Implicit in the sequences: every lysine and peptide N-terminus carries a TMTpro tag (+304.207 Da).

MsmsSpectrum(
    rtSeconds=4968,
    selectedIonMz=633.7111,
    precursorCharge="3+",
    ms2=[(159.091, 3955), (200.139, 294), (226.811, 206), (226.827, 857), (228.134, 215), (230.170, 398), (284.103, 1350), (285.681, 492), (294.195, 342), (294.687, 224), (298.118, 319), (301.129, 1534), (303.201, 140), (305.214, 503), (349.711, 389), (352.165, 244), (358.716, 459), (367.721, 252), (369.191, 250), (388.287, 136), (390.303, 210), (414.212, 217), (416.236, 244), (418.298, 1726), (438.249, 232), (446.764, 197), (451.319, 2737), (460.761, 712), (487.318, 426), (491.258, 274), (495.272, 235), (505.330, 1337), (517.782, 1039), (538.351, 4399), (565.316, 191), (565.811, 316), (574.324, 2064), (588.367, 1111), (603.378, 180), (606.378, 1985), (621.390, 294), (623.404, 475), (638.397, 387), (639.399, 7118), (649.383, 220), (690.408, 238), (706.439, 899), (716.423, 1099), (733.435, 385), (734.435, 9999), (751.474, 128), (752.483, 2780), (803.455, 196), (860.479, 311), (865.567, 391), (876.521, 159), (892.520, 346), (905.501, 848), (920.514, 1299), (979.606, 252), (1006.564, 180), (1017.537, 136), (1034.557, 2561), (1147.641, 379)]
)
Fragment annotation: y1+ (451.319) | y2+ (538.351) | y3+ (639.399) | y4+ (752.483) | y5+ (865.567) | y6+ (979.606) | b1+ (418.298) | b2+ (505.330) | b3+ (606.378) | b4+ (734.435) | b5+ (920.514) | b6+ (1034.557) | b7+ (1147.641) | y3-H2O+ (621.390) | b2-H2O+ (487.318) | b3-H2O+ (588.367) | b4-H2O+ (716.423) | b6-NH3+ (1017.537) | a1+ (390.303) | a4+ (706.439) | a5+ (892.520) | a6+ (1006.564) | NL-CO internal (200.139) | NL internal (228.134) | WN internal (301.129) | WNL internal (414.212) | immonium W (159.091) | tag ion (305.214)
ID: LSTQWNLLTSK
Est. probability: 0.99
Competing matches: none
Modifications: only the fixed ones; Formula: C74[13C]14H145N17[15N]4O24; Theoretical neutral mass: 1898.1122 Da; Mass error: -0.4 ppm; Matched intensity: 76%; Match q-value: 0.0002; Species: Bdellovibrio bacteriovorus; Measured neutral mass: 1898.111 Da; Order taken from the database: none

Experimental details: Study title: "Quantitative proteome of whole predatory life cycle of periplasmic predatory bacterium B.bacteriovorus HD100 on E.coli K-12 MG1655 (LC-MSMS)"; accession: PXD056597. Sample organism: Bdellovibrio bacteriovorus HD100. The proteins had been digested by trypsin. Instrument | Orbitrap Fusion Lumos.